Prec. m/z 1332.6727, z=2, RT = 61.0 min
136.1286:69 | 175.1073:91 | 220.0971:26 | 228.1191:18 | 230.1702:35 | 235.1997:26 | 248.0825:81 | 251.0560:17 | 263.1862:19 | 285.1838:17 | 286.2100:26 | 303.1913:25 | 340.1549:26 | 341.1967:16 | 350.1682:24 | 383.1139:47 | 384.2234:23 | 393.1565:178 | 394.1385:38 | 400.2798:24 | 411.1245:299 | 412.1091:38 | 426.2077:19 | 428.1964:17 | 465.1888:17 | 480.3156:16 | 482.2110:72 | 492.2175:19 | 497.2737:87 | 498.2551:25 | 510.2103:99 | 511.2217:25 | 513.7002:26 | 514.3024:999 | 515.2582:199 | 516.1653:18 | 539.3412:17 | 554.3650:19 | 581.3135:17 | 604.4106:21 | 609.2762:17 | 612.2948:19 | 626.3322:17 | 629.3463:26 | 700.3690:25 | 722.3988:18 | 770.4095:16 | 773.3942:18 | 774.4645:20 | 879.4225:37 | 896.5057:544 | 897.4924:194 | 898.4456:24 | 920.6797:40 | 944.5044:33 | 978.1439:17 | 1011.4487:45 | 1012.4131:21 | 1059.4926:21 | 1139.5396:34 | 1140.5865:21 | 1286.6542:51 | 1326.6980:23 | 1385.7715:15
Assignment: C[Carbamidomethyl]SYVVTN[Deamidated]GLGINVFKDPVADPNKR 0.60 or C[Carbamidomethyl]SYVVTNGLGIN[Deamidated]VFKDPVADPNKR 0.15
The peaks do not settle the modification site.
Measured neutral mass: 2663.331 Da
Peak identities (first sequence): {"384.2234": "internal GINV", "411.1245": "b3", "482.2110": "a4", "497.2737": "y4-NH3", "510.2103": "b4", "511.2217": "b4 isotope", "514.3024": "y4", "609.2762": "b5", "612.2948": "y5-NH3", "629.3463": "y5", "700.3690": "y6", "896.5057": "y8", "1286.6542": "y11", "1385.7715": "y12"}

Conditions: The sample was taken from Homo sapiens. Proteomic profiling of nine commonly used hepatocellular carcinoma cell lines, with each cell line's digest fractionated by high-pH reversed-phase chromatography into six fractions and analysed by data-dependent LC-MS/MS. The aim is a proteome overview of the cell lines and a spectral library for DIA quantification. The runs here are the six fractions of one replicate of the HCCLM3 cell line. Experimental condition: run type: fraction series; strain: HCCLM3; material: cultured cells; health: hepatocellular carcinoma; medium: DMEM with 10% fetal bovine serum; extract: whole-cell lysate tryptic peptides, high-pH reversed-phase fractionated; fraction: 6. Proteins were subjected to digestion with trypsin. Acquisition: HCD on Q Exactive HF.